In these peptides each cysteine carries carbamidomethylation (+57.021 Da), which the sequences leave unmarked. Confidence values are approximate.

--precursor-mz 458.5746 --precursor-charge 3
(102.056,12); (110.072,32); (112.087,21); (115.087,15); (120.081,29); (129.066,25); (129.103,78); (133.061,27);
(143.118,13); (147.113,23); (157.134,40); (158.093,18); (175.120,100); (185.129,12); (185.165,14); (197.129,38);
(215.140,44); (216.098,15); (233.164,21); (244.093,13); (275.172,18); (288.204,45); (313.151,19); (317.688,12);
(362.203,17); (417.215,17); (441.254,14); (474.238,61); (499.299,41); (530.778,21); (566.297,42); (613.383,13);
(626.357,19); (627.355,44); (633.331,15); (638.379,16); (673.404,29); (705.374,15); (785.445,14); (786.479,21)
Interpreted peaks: 175.120 [y1 +R] | 417.215 [y7^2] | 474.238 [y8^2 +N] | 530.778 [y9^2 +I] | 566.297 [y10^2 +A] | 158.093 [y1-17] | 102.056 [a1] | 215.140 [a2] | 112.087 [imm. R-17]
Best candidate: EIAINTAESNRR (highly likely)
Calculated monoisotopic mass: 1372.7059 Da; Mass error: -2.8 ppm; Bond coverage: 5 of 11; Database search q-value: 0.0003; From protein: T-complex protein 1 subunit eta (NCU09700, Q7S2S6); Position in protein: 142-153; Protein's organism: Neurospora crassa; Measured neutral mass: 1372.702 Da; Order not fixed by the main ion series: E1-I2, T6-R11

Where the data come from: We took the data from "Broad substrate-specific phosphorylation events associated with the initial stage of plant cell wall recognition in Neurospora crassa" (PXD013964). This sample is of Neurospora crassa origin. Sample conditions: strain: FGSC 2489; genotype: wild type; medium: Vogel's salts, pre-grown on 2% sucrose; treatment: cellobiose; dose: 0.5%; time: 2 minute. The sample was digested using trypsin. Note that the instrument was Q Exactive.